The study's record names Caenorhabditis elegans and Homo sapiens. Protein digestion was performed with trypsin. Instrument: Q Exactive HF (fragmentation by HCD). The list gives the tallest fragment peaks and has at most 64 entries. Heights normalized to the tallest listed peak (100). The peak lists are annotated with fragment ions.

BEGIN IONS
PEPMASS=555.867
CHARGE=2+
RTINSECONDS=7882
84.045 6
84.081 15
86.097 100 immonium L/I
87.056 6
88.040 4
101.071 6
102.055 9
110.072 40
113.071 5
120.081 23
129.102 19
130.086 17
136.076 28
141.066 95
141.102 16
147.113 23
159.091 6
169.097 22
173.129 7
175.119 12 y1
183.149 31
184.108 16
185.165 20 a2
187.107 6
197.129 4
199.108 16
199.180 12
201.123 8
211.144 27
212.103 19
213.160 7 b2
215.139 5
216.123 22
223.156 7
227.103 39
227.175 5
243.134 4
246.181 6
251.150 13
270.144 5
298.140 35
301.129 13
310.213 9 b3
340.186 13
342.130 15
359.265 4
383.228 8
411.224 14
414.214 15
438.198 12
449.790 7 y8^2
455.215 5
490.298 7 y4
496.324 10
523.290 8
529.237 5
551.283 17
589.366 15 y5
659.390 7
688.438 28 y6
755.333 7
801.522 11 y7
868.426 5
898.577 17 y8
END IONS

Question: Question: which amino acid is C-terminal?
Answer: Arginine, R.

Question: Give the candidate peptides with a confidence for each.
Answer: VLPLVVTTIR
Confidence: 0.99
Other contenders: none close

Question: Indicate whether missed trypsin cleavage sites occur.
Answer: There are none.

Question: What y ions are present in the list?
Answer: y1, y4, y5, y6, y7 and y8.

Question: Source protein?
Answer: 3'-5' exonuclease crn-4 (crn-4, Q10905, Caenorhabditis elegans), residues 239 to 248.

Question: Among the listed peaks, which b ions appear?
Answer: b2 and b3.